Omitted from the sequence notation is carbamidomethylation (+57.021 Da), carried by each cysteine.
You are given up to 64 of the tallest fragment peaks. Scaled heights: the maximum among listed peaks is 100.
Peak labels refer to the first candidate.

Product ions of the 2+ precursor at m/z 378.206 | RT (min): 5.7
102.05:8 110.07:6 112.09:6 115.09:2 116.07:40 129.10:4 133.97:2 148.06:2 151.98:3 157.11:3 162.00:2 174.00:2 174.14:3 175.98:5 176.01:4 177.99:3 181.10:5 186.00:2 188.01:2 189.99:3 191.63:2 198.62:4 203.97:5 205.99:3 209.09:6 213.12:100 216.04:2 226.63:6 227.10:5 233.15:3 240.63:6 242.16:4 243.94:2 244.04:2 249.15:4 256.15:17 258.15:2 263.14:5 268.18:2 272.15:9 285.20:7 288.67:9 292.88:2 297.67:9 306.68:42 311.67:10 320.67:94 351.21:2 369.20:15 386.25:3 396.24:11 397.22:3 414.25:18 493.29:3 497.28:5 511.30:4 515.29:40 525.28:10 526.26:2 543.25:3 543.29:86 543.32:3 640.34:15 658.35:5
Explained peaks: no ion series assigned
Peptide: unassigned

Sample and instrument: The analysed material came from Mus musculus. The sample: material: blood plasma. The digestion used trypsin. Fragmented using HCD.